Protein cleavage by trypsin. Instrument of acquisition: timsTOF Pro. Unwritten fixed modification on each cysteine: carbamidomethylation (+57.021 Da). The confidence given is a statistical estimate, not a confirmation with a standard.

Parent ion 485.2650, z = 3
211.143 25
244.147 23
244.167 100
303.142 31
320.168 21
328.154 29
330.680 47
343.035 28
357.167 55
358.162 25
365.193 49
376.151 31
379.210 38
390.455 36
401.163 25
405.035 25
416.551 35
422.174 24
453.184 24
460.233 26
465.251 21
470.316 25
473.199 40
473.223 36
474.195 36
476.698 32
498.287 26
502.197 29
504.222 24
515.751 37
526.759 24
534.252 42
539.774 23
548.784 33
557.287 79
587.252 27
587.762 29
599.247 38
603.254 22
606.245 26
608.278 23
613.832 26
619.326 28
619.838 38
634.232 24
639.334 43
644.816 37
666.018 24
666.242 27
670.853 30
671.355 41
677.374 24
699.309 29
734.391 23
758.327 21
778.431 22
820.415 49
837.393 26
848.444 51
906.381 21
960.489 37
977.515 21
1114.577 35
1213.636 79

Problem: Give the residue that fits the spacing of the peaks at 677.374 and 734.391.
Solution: Between the peaks lies a gap of 57.017, matching glycine (G), for which the residue mass is 57.021.

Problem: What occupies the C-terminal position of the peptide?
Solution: Lysine, K.

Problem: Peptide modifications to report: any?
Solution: No, none.

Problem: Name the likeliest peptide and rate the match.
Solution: INLHQAGSEFLPK
Certainty: 99%
Other contenders: none

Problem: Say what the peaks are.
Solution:
244.17: y_2
848.44: y_8
557.29: y_10++
613.83: y_11++
670.85: y_12++
677.37: b_6
734.39: b_7
244.15: y_4-NH3++
548.78: y_10-NH3++
330.68: b_6-NH3++
365.19: internal NLH
379.21: internal LHQ
671.36: y_12++ M+1

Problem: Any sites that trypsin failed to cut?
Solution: No site was missed.